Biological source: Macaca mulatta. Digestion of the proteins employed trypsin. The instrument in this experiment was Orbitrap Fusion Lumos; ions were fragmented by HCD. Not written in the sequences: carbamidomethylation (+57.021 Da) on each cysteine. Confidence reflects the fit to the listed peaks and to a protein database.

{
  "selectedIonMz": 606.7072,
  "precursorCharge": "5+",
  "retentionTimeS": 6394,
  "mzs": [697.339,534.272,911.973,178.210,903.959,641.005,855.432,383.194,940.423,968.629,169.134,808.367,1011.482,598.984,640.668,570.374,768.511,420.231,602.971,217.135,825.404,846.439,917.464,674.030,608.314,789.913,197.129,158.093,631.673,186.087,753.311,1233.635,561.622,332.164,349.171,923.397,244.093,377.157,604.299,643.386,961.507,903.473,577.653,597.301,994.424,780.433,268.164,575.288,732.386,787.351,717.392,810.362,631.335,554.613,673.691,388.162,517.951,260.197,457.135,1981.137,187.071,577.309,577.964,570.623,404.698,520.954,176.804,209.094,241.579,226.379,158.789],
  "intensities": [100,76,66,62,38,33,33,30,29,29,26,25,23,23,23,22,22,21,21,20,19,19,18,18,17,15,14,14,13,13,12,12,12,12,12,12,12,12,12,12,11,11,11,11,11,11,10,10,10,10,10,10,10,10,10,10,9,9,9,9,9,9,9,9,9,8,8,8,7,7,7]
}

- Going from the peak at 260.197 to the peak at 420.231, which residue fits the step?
  Peak-to-peak difference 160.034; matches cysteine (C) with carbamidomethylation, residue mass 160.031.

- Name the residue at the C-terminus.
  Lysine, written K.

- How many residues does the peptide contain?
  Its length is 25 residues.

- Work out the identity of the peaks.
  260.197 y2 +IK, 420.231 y3 +C, 534.272 y4 +N, 697.339 y5 +Y, 349.171 y5^2, 825.404 y6 +Q, 940.423 y7 +D, 604.299 y10^2 +PVA, 186.087 b2 +NA, 575.288 b5 +NFK, 789.913 b13^2, 855.432 b14^2 +M, 570.623 b14^3, 911.973 b15^2 +L, 608.314 b15^3, 640.668 b16^3 +P, 673.691 b17^3 +V, 808.367 y6-NH3, 923.397 y7-NH3, 994.424 y8-NH3, 903.473 b15-NH3^2, 158.093 a2, 169.134 internal PV-CO, 187.071 internal AD, 197.129 internal PV, 244.093 internal DQ, 268.164 internal PVA, 383.194 internal PVAD, 641.005 b16^3 M+1, 674.030 b17^3 M+1

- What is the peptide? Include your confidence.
  NANFKFTDHLKYVMLPVADQYNCIK
Posterior probability: 0.99

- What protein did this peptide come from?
  Peptidase S1 domain-containing protein (EGK_12957, G7NQN4), residues 268 to 292; it is shared, with other genes numbering 4.

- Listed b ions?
  b2, b5, b13, b14, b15, b16 and b17.

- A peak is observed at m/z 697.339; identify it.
  m/z 697.339: y5, the last 5 residues (YNCIK), charge 1+.

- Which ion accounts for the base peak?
  The peak at m/z 697.339 is assigned to y5, which represents the last 5 residues (YNCIK), charge 1+.